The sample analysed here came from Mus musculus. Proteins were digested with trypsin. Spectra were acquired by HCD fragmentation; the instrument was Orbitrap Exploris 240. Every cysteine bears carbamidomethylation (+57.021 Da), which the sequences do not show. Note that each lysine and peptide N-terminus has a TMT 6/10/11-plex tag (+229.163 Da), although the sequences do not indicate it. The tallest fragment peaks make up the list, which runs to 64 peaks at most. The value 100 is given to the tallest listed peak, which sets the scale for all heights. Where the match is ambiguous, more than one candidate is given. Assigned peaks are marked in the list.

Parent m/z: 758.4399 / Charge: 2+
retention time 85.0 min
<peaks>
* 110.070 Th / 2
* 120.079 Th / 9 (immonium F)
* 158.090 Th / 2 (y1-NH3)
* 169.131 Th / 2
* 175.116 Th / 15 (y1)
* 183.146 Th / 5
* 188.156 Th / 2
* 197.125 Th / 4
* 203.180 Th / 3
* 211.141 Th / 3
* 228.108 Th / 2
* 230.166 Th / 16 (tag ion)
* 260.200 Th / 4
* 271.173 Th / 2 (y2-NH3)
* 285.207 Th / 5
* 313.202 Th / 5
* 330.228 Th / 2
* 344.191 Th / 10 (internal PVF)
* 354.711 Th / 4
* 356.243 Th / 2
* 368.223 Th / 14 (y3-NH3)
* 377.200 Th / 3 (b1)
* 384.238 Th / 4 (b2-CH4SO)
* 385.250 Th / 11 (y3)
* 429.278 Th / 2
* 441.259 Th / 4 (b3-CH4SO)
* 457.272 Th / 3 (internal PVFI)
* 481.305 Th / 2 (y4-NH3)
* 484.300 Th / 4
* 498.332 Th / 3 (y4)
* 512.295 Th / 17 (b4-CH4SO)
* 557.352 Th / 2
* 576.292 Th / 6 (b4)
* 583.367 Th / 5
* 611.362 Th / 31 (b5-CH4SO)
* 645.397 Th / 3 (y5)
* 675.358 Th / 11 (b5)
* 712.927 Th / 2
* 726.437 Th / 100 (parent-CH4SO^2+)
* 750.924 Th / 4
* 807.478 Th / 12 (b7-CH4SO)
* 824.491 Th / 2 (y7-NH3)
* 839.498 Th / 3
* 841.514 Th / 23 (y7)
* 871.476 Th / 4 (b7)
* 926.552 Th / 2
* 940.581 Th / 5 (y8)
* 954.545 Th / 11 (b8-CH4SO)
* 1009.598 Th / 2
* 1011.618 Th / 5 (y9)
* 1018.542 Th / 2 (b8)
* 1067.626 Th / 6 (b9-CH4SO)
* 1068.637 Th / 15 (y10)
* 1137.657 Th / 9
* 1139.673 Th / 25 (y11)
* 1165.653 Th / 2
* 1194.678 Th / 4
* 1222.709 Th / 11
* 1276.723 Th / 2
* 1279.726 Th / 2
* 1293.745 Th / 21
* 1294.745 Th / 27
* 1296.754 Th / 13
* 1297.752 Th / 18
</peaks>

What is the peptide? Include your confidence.
M[+15.9949]AGAVPVFIPLR
Estimated confidence: 99%

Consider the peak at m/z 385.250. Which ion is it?
Peak m/z 385.250 -> y3: the last 3 residues (PLR), charge 1+.

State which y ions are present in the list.
y1, y3, y4, y5, y7, y8, y9, y10 and y11.